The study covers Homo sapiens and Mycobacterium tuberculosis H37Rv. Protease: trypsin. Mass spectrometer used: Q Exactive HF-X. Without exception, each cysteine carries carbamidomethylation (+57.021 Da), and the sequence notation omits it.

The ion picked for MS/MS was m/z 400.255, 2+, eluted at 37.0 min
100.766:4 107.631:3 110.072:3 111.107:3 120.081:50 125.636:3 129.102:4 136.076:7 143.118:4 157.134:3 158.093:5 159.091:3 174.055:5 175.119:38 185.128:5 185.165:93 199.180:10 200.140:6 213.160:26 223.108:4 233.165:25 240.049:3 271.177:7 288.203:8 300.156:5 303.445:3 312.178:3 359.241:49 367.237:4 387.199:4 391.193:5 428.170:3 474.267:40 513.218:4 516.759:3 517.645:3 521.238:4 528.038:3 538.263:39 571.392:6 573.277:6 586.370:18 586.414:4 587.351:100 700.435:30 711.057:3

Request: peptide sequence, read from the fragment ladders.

The precursor, m/z 400.255 with charge state 2+, has neutral mass 798.495 Da.

y-ion series, C-terminus onward, starting at 19.018 (water plus a proton):
y1 175.119: +156.101 = R
y2 288.203: +113.084 = L/I
y3 359.241: +71.038 = A
y4 474.267: +115.026 = D
y5 587.351: +113.084 = L/I
y6 700.435: +113.084 = L/I
Going from the last y ion to the whole peptide (MH+): 99.07 = V

The spectrum matches VLIDAIR, whose calculated mass is 798.496 Da. The steps do not tell L from I, so the letters chosen there are not shown by the ladders.

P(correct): 0.95
Annotation:
y5	587.35
a2	185.17
y3	359.24
y4	474.27
y1	175.12
y6	700.44
b2	213.16
y2	288.20
y2-NH3	271.18
y1-NH3	158.09
internal IDA	300.16
internal AI	185.13
internal AI-CO	157.13